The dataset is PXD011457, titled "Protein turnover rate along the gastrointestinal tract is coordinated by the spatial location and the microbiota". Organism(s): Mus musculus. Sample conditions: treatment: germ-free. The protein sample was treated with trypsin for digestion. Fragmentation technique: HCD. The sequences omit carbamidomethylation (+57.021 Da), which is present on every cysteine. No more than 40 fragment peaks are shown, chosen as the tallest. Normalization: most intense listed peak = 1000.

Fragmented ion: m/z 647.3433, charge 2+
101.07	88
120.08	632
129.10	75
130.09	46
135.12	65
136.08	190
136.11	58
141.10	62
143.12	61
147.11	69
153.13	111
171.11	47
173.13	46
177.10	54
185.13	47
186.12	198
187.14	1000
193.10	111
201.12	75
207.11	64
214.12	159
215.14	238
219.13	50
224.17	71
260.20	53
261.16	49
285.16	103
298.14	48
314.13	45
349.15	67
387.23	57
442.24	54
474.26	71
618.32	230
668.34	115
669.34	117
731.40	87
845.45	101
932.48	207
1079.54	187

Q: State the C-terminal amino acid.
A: Lysine [K].

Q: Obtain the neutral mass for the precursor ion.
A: 1292.672 Da, found by subtracting 1.00728 from the m/z and multiplying the difference by 2.

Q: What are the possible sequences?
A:
* TLFSNLGSSYAK[+6.0201] [99%]

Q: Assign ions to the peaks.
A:
120.08,immonium F
135.12,y1-H2O+
136.08,immonium Y
136.11,y1-NH3+
143.12,int. LG-CO
153.13,y1+
171.11,int. LG
187.14,a2+
215.14,b2+
224.17,y2+
285.16,int. NLG
349.15,int. FSN
387.23,y3+
474.26,y4+
618.32,y6+
731.40,y7+
845.45,y8+
932.48,y9+
1079.54,y10+

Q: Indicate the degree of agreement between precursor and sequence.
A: Theoretical m/z 647.3427; mass error +1.0 ppm.

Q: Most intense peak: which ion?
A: m/z 187.14 is identified as a2+, representing the first 2 residues (TL), charge 1+, minus CO.

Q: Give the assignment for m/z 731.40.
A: The ion observed at m/z 731.40 is y7+. It represents the last 7 residues (LGSSYAK), charge 1+.